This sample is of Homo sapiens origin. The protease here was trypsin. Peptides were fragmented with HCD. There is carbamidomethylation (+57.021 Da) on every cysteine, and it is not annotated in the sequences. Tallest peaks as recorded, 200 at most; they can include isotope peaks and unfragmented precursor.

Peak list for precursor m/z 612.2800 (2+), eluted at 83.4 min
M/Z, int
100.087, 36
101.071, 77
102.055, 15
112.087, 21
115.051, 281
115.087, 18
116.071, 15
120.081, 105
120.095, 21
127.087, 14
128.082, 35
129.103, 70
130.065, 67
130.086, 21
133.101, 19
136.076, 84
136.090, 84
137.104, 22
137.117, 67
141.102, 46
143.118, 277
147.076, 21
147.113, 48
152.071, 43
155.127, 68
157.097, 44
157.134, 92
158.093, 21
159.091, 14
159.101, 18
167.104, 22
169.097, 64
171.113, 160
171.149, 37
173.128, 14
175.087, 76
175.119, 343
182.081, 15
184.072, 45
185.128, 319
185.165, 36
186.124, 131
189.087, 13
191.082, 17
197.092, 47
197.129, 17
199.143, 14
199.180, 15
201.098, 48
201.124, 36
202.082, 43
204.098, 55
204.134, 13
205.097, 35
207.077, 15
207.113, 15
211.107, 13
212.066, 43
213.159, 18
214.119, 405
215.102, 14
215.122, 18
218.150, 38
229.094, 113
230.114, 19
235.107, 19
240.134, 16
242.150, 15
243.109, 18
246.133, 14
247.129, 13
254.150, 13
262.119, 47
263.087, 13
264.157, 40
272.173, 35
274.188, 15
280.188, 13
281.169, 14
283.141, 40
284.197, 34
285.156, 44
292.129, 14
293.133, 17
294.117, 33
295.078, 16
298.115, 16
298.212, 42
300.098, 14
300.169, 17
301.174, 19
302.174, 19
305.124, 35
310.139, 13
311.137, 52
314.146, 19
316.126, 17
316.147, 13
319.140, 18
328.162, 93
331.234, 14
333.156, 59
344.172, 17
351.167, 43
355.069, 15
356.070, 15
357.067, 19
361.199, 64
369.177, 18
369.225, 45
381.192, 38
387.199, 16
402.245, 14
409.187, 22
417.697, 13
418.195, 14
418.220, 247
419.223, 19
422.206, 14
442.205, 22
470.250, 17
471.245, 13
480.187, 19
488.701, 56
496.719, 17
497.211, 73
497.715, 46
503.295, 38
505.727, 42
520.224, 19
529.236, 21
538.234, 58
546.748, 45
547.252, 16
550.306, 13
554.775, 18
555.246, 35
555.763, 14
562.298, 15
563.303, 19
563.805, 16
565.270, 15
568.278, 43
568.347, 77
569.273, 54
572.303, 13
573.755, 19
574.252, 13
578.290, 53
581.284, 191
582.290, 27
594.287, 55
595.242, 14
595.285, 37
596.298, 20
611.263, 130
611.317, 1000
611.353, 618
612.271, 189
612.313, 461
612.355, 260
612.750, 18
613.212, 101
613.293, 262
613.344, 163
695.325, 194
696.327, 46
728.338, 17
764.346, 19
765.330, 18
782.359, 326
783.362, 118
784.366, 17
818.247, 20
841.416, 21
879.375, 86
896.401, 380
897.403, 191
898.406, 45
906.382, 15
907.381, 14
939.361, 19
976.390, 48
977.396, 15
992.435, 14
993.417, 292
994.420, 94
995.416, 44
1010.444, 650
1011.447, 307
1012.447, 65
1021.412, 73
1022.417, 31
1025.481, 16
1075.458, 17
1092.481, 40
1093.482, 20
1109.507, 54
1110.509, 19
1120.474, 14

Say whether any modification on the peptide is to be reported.
Yes, it is modified: carbamylation on the N-terminus.

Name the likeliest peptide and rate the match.
1. [+43.0058]-AVNNSNYGWR [secure, 99%]

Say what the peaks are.
112.087 is imm R-NH3, 115.051 is b1, 136.076 is imm Y, 158.093 is y1-NH3, 159.091 is imm W, 175.119 is y1, 184.072 is int. NS-H2O, 186.124 is a2, 201.098 is int. NN-CO, 202.082 is int. NS, 214.119 is b2, 215.122 is b2 isotope, 229.094 is int. NN, 298.115 is int. NNS-H2O, 300.169 is a3, 311.137 is b3-NH3, 316.126 is int. NNS, 328.162 is b3, 344.172 is y2-NH3, 361.199 is y2, 418.220 is y3, 419.223 is y3 isotope, 442.205 is b4, 496.719 is y8-H2O^2, 497.211 is y8-NH3^2, 497.715 is y8-NH3^2 isotope, 505.727 is y8^2, 529.236 is b5, 546.748 is y9-NH3^2, 547.252 is y9-NH3^2 isotope, 581.284 is y4, 582.290 is y4 isotope, 695.325 is y5, 696.327 is y5 isotope, 764.346 is y6-H2O, 765.330 is y6-NH3, 782.359 is y6, 783.362 is y6 isotope, 784.366 is y6 2nd isotope, 879.375 is y7-NH3, 896.401 is y7, 897.403 is y7 isotope, 898.406 is y7 2nd isotope, 992.435 is y8-H2O, 993.417 is y8-NH3, 994.420 is y8-NH3 isotope, 995.416 is y8-NH3 2nd isotope, 1010.444 is y8, 1011.447 is y8 isotope, 1012.447 is y8 2nd isotope, 1092.481 is y9-NH3, 1093.482 is y9-NH3 isotope, 1109.507 is y9, 1110.509 is y9 isotope